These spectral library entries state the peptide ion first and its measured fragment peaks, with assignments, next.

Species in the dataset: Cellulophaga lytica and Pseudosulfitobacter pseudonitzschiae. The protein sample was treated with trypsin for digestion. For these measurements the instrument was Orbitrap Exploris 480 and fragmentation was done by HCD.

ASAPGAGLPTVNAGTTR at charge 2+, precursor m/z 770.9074
101.835	3	?
129.103	3	?
136.075	4	?
155.082	2	internal PG
172.109	2	?
175.119	2	y1+
212.103	4	b3-H2O+
226.118	6	internal APG
272.125	2	?
283.140	6	internal PGAG
295.142	1	?
297.156	2	internal APGA
300.168	2	?
329.185	2	?
366.178	4	b5-H2O+
368.230	14	?
384.188	1	b5+
396.224	18	internal PGAGL
400.227	1	?
414.274	4	?
423.199	3	?
434.238	2	y4+
437.215	2	b6-H2O+
439.266	3	?
455.226	2	b6+
458.749	4	y9++
467.261	4	?
486.306	3	?
494.236	2	b7-H2O+
505.274	2	y5+
512.246	2	b7+
536.283	3	?
548.796	2	?
549.300	5	?
551.310	2	?
597.335	3	a8+
607.321	5	b8-H2O+
611.368	2	?
619.319	5	y6+
624.356	2	?
625.333	6	b8+
647.353	4	y14-H2O++
656.354	51	y14++
691.876	7	y15++
699.874	2	?
718.378	2	y7+
753.382	2	?
761.900	3	precursor-H2O++
819.428	2	y8+
824.442	3	?
894.476	2	?
898.497	3	?
916.486	100	y9+
937.525	3	?
968.535	2	?
1008.563	6	?
1023.528	2	?
1029.571	6	y10+
1086.595	22	y11+
1121.635	2	?
1137.565	3	?
1157.642	4	y12+
1214.658	6	y13+
1311.701	9	y14+
Confidence: 99%

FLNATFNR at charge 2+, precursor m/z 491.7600
110.071	1	?
120.081	63	imm(F)
129.102	5	?
130.086	1	?
136.076	8	?
147.113	2	?
157.134	1	?
158.093	3	y1-NH3+
173.129	1	?
175.119	5	y1+
186.087	2	internal NA
187.108	1	?
199.181	6	?
227.175	3	?
228.134	2	internal LN
233.165	54	a2+
261.160	13	b2+
272.136	3	y2-NH3+
289.162	2	y2+
335.135	2	?
344.655	1	?
375.202	4	b3+
416.193	1	?
419.204	2	y3-NH3+
434.204	1	internal NATF
436.230	10	y3+
457.278	6	?
518.239	6	?
519.254	1	?
520.247	1	y4-NH3+
537.278	21	y4+
555.351	4	?
590.309	2	y5-H2O+
608.315	24	y5+
618.301	2	?
643.344	4	?
653.311	3	?
668.339	2	?
679.377	5	?
681.301	6	?
687.320	2	?
688.305	1	?
704.349	4	y6-H2O+
705.334	15	y6-NH3+
706.328	3	?
722.358	100	y6+
733.328	4	?
756.425	7	?
769.487	1	?
818.421	5	y7-NH3+
835.442	13	y7+
846.413	2	?
868.428	2	?
869.479	1	?
Confidence: 99%